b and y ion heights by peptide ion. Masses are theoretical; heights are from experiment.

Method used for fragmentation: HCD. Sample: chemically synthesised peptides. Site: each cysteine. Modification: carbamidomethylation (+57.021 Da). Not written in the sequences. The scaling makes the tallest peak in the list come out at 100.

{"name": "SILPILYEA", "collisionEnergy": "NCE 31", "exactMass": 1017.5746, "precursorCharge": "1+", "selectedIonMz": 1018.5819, "mzs": [201.123,219.098,314.207,382.161,411.260,495.245,524.344,608.329,637.428,705.382,800.492,818.466], "intensities": [65,17,50,17,100,12,40,2,15,55,4,6], "assignment": ["b2+","y2+","b3+","y3+","b4+","y4+","b5+","y5+","b6+","y6+","b7+","y7+"]}

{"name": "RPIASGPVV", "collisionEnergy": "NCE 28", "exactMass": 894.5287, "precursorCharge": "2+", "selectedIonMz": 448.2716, "mzs": [118.086,254.161,291.672,314.207,340.198,367.245,389.732,438.282,525.314,582.336,778.457], "intensities": [15,1,7,2,17,2,2,3,3,100,37], "assignment": ["y1+","b2+","b6++","y3+","b7++","b3+","b8++","b4+","b5+","b6+","b8+"]}

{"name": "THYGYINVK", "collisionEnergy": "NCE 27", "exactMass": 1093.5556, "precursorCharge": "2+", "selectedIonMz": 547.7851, "mzs": [147.113,239.114,246.181,360.224,402.177,459.199,473.308,497.261,622.262,636.372,693.393,735.346,849.389,856.456,948.457], "intensities": [9,84,4,8,22,2,4,40,6,3,32,5,11,100,5], "assignment": ["y1+","b2+","y2+","y3+","b3+","b4+","y4+","y8++","b5+","y5+","y6+","b6+","b7+","y7+","b8+"]}

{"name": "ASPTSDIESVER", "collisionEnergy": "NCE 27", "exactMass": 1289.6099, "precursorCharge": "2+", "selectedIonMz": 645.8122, "mzs": [159.076,175.119,490.262,566.778,610.294,619.305,732.389,847.416,934.448,1035.495,1132.548], "intensities": [3,1,3,100,4,7,4,4,11,6,4], "assignment": ["b2+","y1+","y4+","y10++","y11++","y5+","y6+","y7+","y8+","y9+","y10+"]}